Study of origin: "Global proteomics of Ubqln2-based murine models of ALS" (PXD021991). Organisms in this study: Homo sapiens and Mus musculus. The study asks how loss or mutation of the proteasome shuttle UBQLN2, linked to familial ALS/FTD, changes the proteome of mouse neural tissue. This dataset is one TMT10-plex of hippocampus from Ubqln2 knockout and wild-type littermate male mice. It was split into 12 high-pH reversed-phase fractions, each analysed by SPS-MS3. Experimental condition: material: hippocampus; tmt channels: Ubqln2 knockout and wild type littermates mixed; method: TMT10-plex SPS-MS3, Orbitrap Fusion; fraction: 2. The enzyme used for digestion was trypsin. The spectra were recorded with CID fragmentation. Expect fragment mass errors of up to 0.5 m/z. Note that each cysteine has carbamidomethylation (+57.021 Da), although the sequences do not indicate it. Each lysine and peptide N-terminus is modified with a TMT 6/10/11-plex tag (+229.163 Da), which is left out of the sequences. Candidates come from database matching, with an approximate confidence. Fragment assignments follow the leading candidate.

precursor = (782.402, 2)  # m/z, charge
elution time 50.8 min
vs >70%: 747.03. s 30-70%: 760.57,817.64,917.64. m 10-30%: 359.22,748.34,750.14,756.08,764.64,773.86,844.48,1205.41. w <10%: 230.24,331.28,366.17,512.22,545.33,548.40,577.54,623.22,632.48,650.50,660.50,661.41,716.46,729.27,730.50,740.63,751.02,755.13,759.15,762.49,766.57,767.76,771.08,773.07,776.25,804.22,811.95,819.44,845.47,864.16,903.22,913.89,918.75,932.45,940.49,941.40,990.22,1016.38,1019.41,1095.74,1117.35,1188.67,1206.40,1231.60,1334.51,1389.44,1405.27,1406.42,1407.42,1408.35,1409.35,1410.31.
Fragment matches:
| m/z | ion |
|---|---|
| 359.22 | b1 |
| 545.33 | b2 |
| 729.27 | b4-H2O |
| 747.03 | b4 |
| 760.57 | y7 |
| 773.07 | p-H2O 2+ |
| 776.25 | a5 |
| 804.22 | b5 |
| 817.64 | y8 |
| 903.22 | b6 |
| 932.45 | y9 |
| 1016.38 | b7 |
| 1019.41 | y10 |
| 1117.35 | b8 |
| 1205.41 | y11 |
| 1206.40 | y11 isotope |
| 1231.60 | b9 |
| 1389.44 | b11 |
ID: EWSDGVLTNSAR
Posterior probability: 0.99
Modifications: only the fixed ones | Chemical formula: C64[13C]4H107N18[15N]O23 | Matched intensity: 49% | Cleavages seen: 10 of 11 | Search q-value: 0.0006 | Measured neutral mass: 1562.789 Da | Residues the ladder does not order: S10-A11